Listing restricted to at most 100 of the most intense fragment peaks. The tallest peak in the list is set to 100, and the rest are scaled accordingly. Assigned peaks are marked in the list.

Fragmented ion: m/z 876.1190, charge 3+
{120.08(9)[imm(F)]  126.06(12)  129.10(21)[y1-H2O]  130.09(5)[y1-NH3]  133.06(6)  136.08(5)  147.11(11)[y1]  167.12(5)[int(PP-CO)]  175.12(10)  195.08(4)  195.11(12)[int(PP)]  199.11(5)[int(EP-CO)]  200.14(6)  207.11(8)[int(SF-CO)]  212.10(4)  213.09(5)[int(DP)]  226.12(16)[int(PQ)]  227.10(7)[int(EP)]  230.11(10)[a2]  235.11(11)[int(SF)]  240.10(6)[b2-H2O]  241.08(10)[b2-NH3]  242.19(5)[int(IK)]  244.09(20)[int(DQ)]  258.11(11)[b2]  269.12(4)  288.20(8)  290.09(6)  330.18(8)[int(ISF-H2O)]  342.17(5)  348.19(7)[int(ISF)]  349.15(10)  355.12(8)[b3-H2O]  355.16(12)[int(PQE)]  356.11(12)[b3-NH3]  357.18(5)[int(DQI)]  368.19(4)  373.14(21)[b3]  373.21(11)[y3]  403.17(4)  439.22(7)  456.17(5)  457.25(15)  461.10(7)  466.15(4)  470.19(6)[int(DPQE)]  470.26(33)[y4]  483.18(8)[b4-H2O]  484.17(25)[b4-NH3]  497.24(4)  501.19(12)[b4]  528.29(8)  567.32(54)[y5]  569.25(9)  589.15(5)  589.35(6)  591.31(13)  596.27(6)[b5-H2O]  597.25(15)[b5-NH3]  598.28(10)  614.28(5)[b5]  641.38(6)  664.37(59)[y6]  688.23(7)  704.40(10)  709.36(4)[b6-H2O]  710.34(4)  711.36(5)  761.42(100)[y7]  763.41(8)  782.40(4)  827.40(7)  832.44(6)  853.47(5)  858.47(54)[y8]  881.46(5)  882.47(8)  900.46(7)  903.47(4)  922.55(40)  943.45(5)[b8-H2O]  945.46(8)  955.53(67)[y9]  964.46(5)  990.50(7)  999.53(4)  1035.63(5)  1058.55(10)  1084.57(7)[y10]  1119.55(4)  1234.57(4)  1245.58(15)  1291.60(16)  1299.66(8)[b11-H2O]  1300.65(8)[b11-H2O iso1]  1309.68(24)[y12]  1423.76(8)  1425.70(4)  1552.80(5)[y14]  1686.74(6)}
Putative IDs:
- QEDQIISFIKDPQEPPPPPPPEK | high, 99%
Molecular formula: C120H184N28O38
Mass error: +1.0 ppm
Explained intensity: 65%
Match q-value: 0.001
Precursor neutral mass: 2625.335 Da
Stretches of unproven order: Q1-E2, I6-I9, K10-D11, P12-Q13, P21-E22

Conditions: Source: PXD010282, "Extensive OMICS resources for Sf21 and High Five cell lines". Species in the dataset: Spodoptera frugiperda and Trichoplusia ni. The sample: strain: Sf21; material: cells; extract: tryptic peptides, high pH reversed-phase prefractionated; method: MaxQuant Andromeda peak list, HCD FTMS. The protease used was trypsin. The software merged each recognised isotope cluster into one peak at charge 1.